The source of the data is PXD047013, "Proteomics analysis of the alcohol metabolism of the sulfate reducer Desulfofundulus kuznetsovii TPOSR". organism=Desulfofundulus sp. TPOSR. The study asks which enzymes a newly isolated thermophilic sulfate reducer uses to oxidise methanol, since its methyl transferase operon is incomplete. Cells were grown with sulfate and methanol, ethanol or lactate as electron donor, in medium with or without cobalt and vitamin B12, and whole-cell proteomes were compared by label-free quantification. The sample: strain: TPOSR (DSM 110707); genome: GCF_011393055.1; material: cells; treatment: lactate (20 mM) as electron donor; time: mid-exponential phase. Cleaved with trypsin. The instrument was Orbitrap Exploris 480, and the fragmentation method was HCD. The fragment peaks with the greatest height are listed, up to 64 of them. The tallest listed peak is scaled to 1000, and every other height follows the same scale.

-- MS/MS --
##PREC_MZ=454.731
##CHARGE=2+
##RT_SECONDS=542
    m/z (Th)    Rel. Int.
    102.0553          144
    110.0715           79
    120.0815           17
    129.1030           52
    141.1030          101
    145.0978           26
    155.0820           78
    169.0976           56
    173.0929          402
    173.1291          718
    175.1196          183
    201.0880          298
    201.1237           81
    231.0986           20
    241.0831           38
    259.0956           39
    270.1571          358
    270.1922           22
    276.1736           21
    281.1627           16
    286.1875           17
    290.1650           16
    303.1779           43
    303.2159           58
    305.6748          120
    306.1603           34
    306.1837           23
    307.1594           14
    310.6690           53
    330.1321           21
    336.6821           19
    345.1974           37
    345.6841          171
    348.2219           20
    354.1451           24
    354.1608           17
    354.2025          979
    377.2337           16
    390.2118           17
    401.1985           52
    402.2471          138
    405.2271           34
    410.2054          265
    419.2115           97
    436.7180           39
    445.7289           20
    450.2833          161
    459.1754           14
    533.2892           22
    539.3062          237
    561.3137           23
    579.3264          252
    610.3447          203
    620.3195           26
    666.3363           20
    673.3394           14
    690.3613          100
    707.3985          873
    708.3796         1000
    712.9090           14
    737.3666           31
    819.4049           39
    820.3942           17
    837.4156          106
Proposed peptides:
1. AEEEFKR	99%
Modified residues: none; Bonds covered: 6 of 6; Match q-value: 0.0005
Assignments:
y5 708.3796
a2 173.0929
b2 201.0880
y6-18^2+ 410.2054
y4 579.3264
y1 175.1196
y5-18^2+ 345.6841
y3 450.2833
imm. E 102.0553
y6 837.4156
y5-18 690.3613
y6^2+ 419.2115
y2 303.2159
y6-18 819.4049
y4-18 561.3137
b3 330.1321
precursor-18^2+ 445.7289
y6-17 820.3942
imm. F 120.0815
y2-17 286.1875
y4^2+ 290.1650
y4-18^2+ 281.1627
b4 459.1754